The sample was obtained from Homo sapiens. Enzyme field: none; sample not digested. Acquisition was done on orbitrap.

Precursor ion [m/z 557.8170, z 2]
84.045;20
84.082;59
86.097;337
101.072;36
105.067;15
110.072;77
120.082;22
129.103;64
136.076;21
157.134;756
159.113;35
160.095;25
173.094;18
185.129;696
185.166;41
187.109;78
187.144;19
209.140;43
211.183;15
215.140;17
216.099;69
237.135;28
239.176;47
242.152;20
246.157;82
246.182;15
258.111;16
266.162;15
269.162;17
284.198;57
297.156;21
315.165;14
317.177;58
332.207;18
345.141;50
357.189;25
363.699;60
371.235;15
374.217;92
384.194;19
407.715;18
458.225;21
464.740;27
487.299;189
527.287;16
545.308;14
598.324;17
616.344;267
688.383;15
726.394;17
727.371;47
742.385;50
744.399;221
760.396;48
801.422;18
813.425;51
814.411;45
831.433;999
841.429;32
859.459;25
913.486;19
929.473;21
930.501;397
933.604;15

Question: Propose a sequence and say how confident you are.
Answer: {"ALVSQELQRA": "99%"}

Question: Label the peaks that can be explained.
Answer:
246.157 → y2
374.217 → y3
487.299 → y4
616.344 → y5
744.399 → y6
831.433 → y7
930.501 → y8
185.129 → b2
284.198 → b3
371.235 → b4
357.189 → y3-NH3
598.324 → y5-H2O
726.394 → y6-H2O
727.371 → y6-NH3
363.699 → y6-H2O 2+
813.425 → y7-H2O
814.411 → y7-NH3
913.486 → y8-NH3
157.134 → a2
159.113 → int. VS-CO
187.109 → int. VS
216.099 → int. SQ
242.152 → int. LQ
258.111 → int. QE
297.156 → int. VSQ-H2O
315.165 → int. VSQ
345.141 → int. SQE
458.225 → int. SQEL
84.045 → imm. E-H2O
86.097 → imm. L/I
101.072 → imm. Q

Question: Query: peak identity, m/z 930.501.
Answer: Peak m/z 930.501 -> y8: the last 8 residues (VSQELQRA), charge 1+.